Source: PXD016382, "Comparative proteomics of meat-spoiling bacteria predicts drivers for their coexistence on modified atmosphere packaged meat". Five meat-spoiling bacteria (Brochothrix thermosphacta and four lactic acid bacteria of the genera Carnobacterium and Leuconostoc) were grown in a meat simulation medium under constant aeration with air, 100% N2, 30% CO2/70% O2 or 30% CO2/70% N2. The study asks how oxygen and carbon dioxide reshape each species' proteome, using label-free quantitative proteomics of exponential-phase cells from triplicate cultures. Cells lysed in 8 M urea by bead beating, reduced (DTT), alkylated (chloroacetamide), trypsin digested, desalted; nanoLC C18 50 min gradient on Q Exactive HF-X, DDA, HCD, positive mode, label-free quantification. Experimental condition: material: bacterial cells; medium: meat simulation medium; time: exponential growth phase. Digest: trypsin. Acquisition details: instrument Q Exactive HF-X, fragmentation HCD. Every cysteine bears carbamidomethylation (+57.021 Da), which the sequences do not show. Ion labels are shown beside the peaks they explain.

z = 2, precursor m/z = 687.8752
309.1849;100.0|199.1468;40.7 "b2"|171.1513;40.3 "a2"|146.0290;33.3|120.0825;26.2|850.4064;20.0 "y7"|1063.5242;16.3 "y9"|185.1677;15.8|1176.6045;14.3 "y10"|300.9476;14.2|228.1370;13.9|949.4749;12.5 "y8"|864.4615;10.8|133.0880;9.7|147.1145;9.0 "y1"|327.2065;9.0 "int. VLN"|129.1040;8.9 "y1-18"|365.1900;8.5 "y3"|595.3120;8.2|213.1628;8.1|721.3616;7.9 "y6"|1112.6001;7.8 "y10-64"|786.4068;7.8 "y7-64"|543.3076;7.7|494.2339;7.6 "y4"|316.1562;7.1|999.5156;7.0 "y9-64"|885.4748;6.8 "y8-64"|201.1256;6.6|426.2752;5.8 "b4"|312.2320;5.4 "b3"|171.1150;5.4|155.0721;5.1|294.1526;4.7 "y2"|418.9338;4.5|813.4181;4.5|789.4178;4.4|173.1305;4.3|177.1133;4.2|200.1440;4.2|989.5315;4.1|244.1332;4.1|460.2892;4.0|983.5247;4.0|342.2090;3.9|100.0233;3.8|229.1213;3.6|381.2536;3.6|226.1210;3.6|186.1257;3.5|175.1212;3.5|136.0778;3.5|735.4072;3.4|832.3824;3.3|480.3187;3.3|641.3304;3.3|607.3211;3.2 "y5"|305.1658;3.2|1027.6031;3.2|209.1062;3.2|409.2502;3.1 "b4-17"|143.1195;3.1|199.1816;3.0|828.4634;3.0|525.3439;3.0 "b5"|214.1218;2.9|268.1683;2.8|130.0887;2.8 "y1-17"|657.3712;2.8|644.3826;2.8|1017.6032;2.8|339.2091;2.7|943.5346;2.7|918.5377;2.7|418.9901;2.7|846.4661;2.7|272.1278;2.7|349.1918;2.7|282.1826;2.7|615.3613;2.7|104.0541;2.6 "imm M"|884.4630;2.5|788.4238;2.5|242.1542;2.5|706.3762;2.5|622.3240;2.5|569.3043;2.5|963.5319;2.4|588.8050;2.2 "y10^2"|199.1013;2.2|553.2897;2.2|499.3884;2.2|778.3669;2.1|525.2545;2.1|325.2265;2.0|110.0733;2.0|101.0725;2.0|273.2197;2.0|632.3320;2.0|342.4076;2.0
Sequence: VVLNVENLEAM[+15.9949]K - 99%
Mods: oxidation on M11; Molecular formula: C59H103N15O20S; Monoisotopic mass: 1373.7225 Da; Explained intensity: 36%; Cleavages seen: 10 of 11; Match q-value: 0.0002; Protein: VOC family protein (RAK27_01365, A0AAW9K0J5); Location: 13-24; Taxon: Carnobacterium maltaromaticum; Order not shown by the fragments: none